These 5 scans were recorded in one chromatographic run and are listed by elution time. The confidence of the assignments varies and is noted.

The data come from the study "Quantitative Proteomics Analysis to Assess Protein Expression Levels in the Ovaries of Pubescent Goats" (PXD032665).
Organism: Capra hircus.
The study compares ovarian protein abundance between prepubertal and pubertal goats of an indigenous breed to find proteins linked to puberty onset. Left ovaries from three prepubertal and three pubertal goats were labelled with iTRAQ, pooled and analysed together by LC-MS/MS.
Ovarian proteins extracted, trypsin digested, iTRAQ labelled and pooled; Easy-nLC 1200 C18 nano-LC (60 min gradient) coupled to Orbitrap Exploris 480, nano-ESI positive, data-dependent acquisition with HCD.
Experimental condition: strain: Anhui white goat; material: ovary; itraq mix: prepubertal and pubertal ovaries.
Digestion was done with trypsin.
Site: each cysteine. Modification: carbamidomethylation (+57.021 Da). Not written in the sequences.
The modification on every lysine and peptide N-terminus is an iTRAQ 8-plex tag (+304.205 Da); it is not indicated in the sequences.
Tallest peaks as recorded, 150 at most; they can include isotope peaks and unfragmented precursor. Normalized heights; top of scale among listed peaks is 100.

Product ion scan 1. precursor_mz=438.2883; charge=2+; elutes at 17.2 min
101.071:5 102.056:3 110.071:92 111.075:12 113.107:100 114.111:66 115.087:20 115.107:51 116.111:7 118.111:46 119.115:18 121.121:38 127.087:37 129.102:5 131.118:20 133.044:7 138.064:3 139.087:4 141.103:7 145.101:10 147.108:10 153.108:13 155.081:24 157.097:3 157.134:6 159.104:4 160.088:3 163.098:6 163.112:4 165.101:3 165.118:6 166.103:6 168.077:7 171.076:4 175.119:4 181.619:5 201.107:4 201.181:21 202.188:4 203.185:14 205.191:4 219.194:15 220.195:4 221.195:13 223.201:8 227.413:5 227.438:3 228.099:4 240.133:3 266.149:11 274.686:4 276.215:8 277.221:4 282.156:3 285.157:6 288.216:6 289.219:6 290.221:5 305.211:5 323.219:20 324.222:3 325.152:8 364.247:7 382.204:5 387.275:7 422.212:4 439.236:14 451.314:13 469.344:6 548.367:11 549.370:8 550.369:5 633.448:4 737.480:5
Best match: not identified
Measured neutral mass: 874.562 Da

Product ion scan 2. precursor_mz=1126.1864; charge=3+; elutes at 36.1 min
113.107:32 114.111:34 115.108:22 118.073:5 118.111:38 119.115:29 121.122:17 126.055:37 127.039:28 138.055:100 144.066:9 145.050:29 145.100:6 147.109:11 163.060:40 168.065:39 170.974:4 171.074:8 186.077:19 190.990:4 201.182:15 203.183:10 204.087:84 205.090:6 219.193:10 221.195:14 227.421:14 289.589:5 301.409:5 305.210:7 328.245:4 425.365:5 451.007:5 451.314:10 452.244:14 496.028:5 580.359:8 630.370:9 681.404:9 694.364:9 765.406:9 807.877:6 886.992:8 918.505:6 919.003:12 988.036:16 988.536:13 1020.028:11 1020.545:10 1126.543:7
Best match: none found
Measured neutral mass: 3375.537 Da

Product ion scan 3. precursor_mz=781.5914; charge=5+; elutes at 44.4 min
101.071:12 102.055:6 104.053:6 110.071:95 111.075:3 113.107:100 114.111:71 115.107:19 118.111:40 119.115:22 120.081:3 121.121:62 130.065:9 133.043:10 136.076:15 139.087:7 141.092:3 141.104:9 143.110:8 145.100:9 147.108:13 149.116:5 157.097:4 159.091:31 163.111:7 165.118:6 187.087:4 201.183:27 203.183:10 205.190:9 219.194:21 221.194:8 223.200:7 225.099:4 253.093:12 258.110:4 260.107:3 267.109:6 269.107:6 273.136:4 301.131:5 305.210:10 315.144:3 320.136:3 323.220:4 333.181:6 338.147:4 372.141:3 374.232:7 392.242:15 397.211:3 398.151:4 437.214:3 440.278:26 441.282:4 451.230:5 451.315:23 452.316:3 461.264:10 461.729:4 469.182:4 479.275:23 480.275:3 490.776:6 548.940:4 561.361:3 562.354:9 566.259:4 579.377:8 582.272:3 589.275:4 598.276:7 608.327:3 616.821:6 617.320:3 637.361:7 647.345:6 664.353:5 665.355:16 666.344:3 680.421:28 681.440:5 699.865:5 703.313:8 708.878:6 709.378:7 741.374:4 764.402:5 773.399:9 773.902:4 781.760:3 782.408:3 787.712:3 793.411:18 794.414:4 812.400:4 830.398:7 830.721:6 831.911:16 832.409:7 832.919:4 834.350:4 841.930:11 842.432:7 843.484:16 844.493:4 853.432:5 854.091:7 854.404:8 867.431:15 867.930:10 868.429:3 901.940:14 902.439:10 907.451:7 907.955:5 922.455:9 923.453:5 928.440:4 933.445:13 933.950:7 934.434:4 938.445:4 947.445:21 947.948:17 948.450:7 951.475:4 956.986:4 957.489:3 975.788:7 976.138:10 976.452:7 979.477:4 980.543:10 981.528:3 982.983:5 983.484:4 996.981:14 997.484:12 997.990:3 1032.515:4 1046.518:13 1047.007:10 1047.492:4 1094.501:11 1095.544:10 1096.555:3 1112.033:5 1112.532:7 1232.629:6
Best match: no reliable match
Measured neutral mass: 3902.921 Da

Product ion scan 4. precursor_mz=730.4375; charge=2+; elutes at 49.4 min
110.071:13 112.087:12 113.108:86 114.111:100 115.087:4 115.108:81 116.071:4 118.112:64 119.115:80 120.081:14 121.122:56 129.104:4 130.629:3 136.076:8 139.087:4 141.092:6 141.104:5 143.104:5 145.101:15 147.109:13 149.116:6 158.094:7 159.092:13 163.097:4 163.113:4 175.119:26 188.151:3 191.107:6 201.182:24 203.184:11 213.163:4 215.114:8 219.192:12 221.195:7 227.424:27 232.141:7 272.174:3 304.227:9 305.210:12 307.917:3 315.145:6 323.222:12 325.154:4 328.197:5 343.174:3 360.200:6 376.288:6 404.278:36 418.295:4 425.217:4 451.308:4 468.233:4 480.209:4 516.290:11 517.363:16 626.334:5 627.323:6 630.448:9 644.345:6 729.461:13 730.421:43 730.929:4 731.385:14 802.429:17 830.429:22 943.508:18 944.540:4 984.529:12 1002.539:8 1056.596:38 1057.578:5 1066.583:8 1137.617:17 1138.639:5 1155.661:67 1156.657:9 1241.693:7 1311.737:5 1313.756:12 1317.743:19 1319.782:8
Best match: VLLWQGVGAGR (confidence 99%)
Mods: only the fixed ones
Explained intensity: 57%
Measured neutral mass: 1458.860 Da
Annotation:
m/z 114.11: tag reporter
m/z 113.11: tag reporter
m/z 115.11: tag reporter
m/z 119.12: tag reporter
m/z 118.11: tag reporter
m/z 121.12: tag reporter
m/z 1056.60: y10
m/z 404.28: b1
m/z 175.12: y1
m/z 830.43: y8
m/z 943.51: y9
m/z 517.36: b2
m/z 159.09: immonium W
m/z 305.21: tag ion
m/z 112.09: immonium R-NH3
m/z 516.29: y6
m/z 630.45: b3
m/z 215.11: y2-NH3
m/z 232.14: y2
m/z 158.09: y1-NH3
m/z 644.35: y7
m/z 360.20: y4
m/z 627.32: y7-NH3
m/z 376.29: a1
m/z 343.17: y4-NH3

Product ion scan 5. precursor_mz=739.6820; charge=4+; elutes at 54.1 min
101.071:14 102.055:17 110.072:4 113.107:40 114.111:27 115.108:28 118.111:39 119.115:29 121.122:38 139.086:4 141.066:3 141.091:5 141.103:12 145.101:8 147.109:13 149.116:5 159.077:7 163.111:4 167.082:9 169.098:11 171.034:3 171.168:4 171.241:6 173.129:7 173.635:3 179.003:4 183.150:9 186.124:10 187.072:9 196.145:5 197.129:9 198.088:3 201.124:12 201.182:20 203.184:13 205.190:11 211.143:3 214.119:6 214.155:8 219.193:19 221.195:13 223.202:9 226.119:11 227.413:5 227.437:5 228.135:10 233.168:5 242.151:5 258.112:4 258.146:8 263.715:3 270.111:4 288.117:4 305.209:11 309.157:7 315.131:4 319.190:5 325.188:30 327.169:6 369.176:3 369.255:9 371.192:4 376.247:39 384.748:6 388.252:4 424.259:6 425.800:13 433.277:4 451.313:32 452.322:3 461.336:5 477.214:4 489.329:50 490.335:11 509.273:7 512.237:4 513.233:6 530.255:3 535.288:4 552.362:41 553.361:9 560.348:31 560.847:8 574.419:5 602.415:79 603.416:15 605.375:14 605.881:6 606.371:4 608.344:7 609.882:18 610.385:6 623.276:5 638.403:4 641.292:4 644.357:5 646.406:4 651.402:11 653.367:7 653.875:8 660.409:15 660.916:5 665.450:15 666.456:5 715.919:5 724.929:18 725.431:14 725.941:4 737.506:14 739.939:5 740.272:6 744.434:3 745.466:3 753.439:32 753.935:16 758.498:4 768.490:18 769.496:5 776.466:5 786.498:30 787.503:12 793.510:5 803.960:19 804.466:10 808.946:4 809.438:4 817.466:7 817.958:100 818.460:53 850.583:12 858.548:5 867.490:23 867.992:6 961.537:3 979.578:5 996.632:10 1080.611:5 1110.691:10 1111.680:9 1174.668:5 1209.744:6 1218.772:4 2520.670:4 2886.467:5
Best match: AILPSPLNVQLEAPAGTGEQLTK (confidence 99%)
Mods: only the fixed ones
Explained intensity: 43%
Measured neutral mass: 2954.699 Da
Annotation:
m/z 602.42: b3
m/z 489.33: b2
m/z 552.36: y2
m/z 113.11: tag reporter
m/z 118.11: tag reporter
m/z 376.25: b1
m/z 121.12: tag reporter
m/z 451.31: y1
m/z 786.50: b5
m/z 325.19: internal PLN
m/z 119.12: tag reporter
m/z 115.11: tag reporter
m/z 114.11: tag reporter
m/z 768.49: b5-H2O
m/z 102.06: immonium E
m/z 603.42: b3 M+1
m/z 665.45: y3
m/z 101.07: immonium Q
m/z 787.50: b5 M+1
m/z 490.34: b2 M+1
m/z 305.21: tag ion
m/z 226.12: internal PAG
m/z 996.63: b7
m/z 1110.69: b8
m/z 553.36: y2 M+1
m/z 653.37: y10²⁺
m/z 1209.74: b9
m/z 1080.61: y7
m/z 574.42: a3
m/z 979.58: y6
m/z 793.51: y4
m/z 769.50: b5-H2O M+1
m/z 461.34: a2
m/z 644.36: y10-H2O²⁺
m/z 666.46: y3 M+1
m/z 776.47: y4-NH3
m/z 371.19: internal QLE
m/z 388.25: y4-H2O²⁺
m/z 288.12: internal TGE
m/z 369.18: internal EAPA